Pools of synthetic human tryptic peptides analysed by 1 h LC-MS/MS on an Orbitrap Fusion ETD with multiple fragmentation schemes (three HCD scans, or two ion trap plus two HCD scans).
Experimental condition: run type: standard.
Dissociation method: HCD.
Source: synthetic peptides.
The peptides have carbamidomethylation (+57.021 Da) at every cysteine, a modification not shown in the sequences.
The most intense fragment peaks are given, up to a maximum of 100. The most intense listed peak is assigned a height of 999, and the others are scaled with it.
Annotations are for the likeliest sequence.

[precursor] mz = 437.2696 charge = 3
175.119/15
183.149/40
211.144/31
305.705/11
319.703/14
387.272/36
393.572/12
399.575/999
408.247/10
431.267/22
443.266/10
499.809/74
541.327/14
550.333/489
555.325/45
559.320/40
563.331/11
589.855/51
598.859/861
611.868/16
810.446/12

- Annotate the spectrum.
  * 399.58 = y11+++
* 598.86 = y11++
* 550.33 = y10++
* 499.81 = y9++
* 589.86 = y11-H2O++
* 183.15 = a2
* 559.32 = y5
* 387.27 = y3
* 211.14 = b2
* 431.27 = parent-H2O+++
* 175.12 = y1
* 541.33 = y10-H2O++
* 443.27 = y8++

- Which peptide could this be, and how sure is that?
  LPTLRAVGDVLR
Posterior probability: 0.99